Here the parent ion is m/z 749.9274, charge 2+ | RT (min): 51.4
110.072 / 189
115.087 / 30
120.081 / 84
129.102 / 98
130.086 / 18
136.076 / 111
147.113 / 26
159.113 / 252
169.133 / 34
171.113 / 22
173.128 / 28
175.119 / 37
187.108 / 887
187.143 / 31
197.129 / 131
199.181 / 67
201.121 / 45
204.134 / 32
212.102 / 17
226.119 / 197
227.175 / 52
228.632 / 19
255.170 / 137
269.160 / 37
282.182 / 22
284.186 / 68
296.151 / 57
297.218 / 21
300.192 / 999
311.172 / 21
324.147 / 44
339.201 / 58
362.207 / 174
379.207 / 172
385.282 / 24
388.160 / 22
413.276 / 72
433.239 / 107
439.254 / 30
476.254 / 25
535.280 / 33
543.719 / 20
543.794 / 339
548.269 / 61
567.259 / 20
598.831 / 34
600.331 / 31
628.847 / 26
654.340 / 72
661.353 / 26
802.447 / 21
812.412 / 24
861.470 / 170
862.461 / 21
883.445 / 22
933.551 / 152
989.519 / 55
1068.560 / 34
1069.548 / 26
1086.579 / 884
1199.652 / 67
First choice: SVLLPQLSLDASAGK (50%); SVLLPQISLDASAGK (50%)
I/L variants: identical fragment masses.
Measured neutral mass: 1497.840 Da
Ion assignments for the first candidate: b3+ at 300.192 | b2+ at 187.108 | y11+ at 1086.579 | y11++ at 543.794 | a2+ at 159.113 | internal PQ at 226.119 | y4+ at 362.207 | y9+ at 861.470 | y5+ at 433.239 | y1-H2O+ at 129.102 | b4+ at 413.276 | internal LL-CO at 199.181 | y12+ at 1199.652 | y6+ at 548.269 | internal LPQ at 339.201 | y10+ at 989.519 | internal LL at 227.175 | internal LS at 201.121 | y11-H2O+ at 1068.560 | y11-NH3++ at 535.280 | y2+ at 204.134 | y12++ at 600.331 | internal LS-CO at 173.128 | y1+ at 147.113 | y11-NH3+ at 1069.548 | y7+ at 661.353 | a4+ at 385.282 | b3-H2O+ at 282.182 | y1-NH3+ at 130.086

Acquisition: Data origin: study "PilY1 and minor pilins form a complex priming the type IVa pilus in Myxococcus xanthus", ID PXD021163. Material from Myxococcus xanthus DK 1622 was analysed. Sample conditions: strain: DK1622 derivative. Protease used: trypsin. For these measurements the instrument was Q Exactive.